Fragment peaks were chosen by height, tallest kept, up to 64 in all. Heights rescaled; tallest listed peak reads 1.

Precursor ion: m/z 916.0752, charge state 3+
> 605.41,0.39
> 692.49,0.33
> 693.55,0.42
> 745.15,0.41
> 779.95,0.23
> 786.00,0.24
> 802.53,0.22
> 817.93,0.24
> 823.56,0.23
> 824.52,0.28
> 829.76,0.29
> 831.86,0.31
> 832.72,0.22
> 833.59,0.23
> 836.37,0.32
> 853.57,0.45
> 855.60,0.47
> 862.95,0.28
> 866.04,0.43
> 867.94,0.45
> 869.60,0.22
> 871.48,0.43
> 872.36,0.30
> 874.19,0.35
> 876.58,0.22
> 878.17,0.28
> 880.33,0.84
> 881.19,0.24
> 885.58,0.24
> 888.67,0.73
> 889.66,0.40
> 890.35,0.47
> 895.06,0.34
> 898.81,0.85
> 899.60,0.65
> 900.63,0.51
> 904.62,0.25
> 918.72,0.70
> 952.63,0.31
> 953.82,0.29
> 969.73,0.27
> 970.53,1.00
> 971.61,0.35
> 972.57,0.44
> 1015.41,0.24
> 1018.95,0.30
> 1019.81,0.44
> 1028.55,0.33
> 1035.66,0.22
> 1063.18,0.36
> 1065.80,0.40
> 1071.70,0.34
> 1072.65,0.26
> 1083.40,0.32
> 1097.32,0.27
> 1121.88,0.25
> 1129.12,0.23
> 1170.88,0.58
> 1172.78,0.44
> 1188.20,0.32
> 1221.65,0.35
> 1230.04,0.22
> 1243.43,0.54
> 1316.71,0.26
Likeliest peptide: VMREDNTEVEIMESIDYSDSDLR (0.99)
Modifications: none | Formula: C112H180N30O46S2 | Precursor error: -2.6 ppm | Explained intensity: 23% | Bonds covered: 10 of 22 | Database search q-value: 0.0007 | Source protein: DNA-directed RNA polymerase subunit beta (rpoB, A0A1M5ZRY5) | Position in protein: 1206-1228 | Measured neutral mass: 2745.204 Da
Assigned peaks: 605.41 y5; 692.49 y6; 855.60 y7; 970.53 y8; 1083.40 y9; 1170.88 y10; 1316.71 b11; 1071.70 b18++; 1129.12 b19++; 1172.78 b20++; 1230.04 b21++; 779.95 b13-H2O++; 823.56 b14-H2O++; 971.61 y8 M+1

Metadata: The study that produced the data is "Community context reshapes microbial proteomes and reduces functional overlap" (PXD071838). enzyme=trypsin. For these spectra the fragmentation method was CID. Fragment masses are of low resolution, good to about 0.5 m/z.